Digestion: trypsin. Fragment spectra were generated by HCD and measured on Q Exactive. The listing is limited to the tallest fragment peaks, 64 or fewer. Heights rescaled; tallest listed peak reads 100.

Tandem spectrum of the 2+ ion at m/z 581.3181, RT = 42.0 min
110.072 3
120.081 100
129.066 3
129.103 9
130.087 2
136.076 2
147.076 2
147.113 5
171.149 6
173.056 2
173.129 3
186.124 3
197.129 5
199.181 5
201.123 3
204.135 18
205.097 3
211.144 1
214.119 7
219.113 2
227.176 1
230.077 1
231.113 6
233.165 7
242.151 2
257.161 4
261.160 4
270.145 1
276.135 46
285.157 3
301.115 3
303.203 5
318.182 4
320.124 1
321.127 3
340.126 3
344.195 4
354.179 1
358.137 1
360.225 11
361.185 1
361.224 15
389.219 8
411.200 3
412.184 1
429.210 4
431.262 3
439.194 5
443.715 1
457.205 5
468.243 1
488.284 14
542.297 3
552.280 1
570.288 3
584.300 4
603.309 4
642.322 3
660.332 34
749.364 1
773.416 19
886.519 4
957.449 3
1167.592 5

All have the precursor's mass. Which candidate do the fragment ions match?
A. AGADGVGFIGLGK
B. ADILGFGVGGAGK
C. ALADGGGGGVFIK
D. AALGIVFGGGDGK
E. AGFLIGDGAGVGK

Option E.

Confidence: confident, 99%
Annotation:
  120.081 imm F
  276.135 b3
  660.332 y8
  773.416 y9
  204.135 y2
  361.224 a4
  488.284 y6
  360.225 y4
  129.103 y1-H2O
  389.219 b4
  214.119 internal GVG
  233.165 internal FL-CO
  303.203 y3
  147.113 y1
  199.181 internal LI-CO
  261.160 internal FL
  318.182 internal GFL
  603.309 y7
  431.262 y5
  301.115 internal GDGA
  186.124 y2-H2O
  205.097 internal GF
  129.066 b2
  642.322 y8-H2O
  285.157 internal GAGV
  130.087 y1-NH3
  173.056 internal GD
  230.077 internal GDG
  227.176 internal LI